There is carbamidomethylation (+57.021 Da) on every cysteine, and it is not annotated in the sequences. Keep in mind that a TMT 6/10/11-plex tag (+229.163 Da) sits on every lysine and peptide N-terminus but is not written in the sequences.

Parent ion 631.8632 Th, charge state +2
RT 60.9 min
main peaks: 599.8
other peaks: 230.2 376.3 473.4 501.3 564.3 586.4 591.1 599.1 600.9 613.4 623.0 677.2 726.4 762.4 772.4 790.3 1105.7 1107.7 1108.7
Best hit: NM(ox)ADLPK, probability 0.99
Modified residues: oxidation on M2
Elemental formula: C49[13C]8H97N11[15N]2O16S
Explained intensity: 23%
Cleavages seen: 3 of 6
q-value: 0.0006
Neutral mass: 1261.712 Da
Order not shown by the fragments: N1-D4
Peak annotations: y3 at 586.4 | b4 at 677.2 | prec-H2O++ at 623.0 | y2 at 473.4 | y1 at 376.3 | b5 at 790.3

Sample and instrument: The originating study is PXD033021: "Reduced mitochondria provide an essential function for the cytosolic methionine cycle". The sample originates from Paratrimastix pyriformis. The sample: material: cells; tmt channels: differential centrifugation subcellular fractions (LOPIT). The peptides result from digestion with trypsin. Note that the data were acquired on Orbitrap Fusion with CID fragmentation. Expect fragment mass errors of up to 0.5 m/z.